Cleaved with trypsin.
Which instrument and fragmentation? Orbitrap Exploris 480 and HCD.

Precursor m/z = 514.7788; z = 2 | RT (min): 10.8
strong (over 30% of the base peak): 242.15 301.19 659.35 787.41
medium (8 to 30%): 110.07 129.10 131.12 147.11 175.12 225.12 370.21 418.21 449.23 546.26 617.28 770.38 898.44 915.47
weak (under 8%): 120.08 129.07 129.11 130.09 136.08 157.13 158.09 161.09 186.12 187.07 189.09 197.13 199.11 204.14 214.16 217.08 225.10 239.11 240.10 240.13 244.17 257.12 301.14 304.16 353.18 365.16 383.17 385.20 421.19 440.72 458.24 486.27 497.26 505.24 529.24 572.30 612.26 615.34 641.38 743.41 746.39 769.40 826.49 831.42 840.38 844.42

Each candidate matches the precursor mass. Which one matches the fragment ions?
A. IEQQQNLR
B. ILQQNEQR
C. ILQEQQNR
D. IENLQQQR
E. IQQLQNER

Answer: E (IQQLQNER). Matched b and y ion counts: 3 for A, 4 for B, 3 for C, 3 for D and 10 for E.

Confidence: 99%
Peak identities: R immonium 129.11, y1-NH3 158.09, y1 175.12, a2 214.16, b2-NH3 225.12, b2 242.15, internal QQ 257.12, y2 304.16, b3-NH3 353.18, b3 370.21, y6-H2O²⁺ 385.20, y3 418.21, y7-H2O²⁺ 449.23, y7²⁺ 458.24, y4-NH3 529.24, y4 546.26, y5 659.35, y6-H2O 769.40, y6-NH3 770.38, y6 787.41, y7-NH3 898.44, y7 915.47